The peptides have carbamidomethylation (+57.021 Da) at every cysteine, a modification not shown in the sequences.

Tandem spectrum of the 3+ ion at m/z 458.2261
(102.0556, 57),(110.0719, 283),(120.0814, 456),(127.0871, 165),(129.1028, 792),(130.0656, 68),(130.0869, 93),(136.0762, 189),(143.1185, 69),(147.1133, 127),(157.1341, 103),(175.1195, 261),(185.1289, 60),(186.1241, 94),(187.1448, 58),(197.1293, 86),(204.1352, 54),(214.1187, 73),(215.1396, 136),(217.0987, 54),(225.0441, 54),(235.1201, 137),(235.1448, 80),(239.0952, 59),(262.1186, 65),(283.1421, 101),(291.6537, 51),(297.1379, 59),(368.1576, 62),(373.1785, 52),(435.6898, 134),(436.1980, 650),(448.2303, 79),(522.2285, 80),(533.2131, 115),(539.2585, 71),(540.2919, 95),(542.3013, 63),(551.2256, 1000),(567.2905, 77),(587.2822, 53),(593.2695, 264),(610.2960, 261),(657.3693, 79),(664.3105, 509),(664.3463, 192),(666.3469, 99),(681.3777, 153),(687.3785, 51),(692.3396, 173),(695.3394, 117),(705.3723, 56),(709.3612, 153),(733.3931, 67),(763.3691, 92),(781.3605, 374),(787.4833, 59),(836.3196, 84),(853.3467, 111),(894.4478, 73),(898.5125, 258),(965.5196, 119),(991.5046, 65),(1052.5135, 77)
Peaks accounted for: 175.1195 [y(1)] | 436.1980 [y(3)] | 551.2256 [y(4)] | 664.3105 [y(5)] | 368.1576 [b(3)] | 539.2585 [b(4)] | 610.2960 [b(5)] | 709.3612 [b(6)] | 533.2131 [y(4)-H2O] | 522.2285 [b(4)-NH3] | 593.2695 [b(5)-NH3] | 297.1379 [b(5)-NH3++] | 692.3396 [b(6)-NH3] | 102.0556 [immonium E] | 110.0719 [immonium H]
Rank 1: TEHK(+43.01)AVLDTCR
Certainty: 0.90
Modifications: carbamylation on K4; Molecular formula: C55H93N19O20S; Matched intensity: 40%; Backbone bonds with an ion: 7 of 10; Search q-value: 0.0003; Protein match: Cysteine desulfurase IscS (iscS, A0AA42QW76); Protein positions: 102-112; Species: Enterobacter cloacae; Stretches of unproven order: T1-H3, T9-C10

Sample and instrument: Taxonomy: Enterobacter cloacae. Digested with trypsin. Acquisition instrument: Q Exactive Plus. Fragment m/z values are singly charged equivalents where a charge could be assigned, and as recorded otherwise.